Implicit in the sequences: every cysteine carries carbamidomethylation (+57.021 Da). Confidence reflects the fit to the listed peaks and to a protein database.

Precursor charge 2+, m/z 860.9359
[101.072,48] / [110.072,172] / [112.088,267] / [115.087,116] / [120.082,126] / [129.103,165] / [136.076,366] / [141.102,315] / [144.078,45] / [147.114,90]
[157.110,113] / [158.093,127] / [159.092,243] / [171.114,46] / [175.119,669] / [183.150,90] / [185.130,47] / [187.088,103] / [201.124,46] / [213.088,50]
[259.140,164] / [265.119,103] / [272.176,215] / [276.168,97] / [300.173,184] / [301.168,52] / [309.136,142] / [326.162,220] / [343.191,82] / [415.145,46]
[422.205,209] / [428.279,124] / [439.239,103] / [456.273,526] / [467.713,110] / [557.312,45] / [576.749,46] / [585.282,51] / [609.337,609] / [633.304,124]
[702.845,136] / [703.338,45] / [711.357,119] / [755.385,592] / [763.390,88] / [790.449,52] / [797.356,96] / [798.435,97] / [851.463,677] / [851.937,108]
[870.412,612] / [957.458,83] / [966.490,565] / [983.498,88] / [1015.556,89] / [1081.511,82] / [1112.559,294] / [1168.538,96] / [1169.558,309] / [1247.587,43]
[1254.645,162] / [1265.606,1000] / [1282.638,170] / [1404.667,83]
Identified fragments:
- 175.12: y_1
- 276.17: y_2
- 609.34: y_5
- 851.46: y_7
- 966.49: y_8
- 1081.51: y_9
- 1168.54: y_10
- 1265.61: y_11
- 633.30: y_11(2+)
- 711.36: y_12(2+)
- 300.17: b_2
- 456.27: b_3
- 755.39: b_6
- 870.41: b_7
- 983.50: b_8
- 1169.56: b_10
- 585.28: b_10(2+)
- 1282.64: b_11
- 157.11: y_1-H2O
- 158.09: y_1-NH3
- 259.14: y_2-NH3
- 422.21: y_3-NH3
- 1247.59: y_11-H2O
- 1404.67: y_12-NH3
- 702.85: y_12-NH3(2+)
- 272.18: a_2
- 428.28: a_3
- 1254.65: a_11
- 851.94: p-H2O(2+)
- 171.11: int. GI
- 265.12: int. YT
- 343.19: int. WR
- 415.15: int. PSDD
- 112.09: imm(R-NH3)
- 136.08: imm(Y)
- 159.09: imm(W)
First choice: IWRPSDDIEGIYTR, probability 0.99
Calculated mass: 1719.8580 Da
Precursor mass error: -0.5 ppm
Species: Neurospora crassa
Measured neutral mass: 1719.857 Da

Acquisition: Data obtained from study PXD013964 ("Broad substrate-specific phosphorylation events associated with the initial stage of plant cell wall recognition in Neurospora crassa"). The analysed material came from Neurospora crassa. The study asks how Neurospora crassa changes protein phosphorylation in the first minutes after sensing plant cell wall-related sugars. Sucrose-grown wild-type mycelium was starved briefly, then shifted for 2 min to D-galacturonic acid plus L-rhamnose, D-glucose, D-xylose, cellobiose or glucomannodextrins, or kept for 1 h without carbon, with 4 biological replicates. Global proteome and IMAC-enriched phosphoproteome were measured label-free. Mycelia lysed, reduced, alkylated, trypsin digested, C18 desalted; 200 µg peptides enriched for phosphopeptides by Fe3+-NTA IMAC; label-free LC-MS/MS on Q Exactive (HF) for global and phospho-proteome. The sample: strain: FGSC 2489; genotype: wild type; medium: Vogel's salts, pre-grown on 2% sucrose; treatment: cellobiose; dose: 0.5%; time: 2 minute. For digestion, trypsin was used.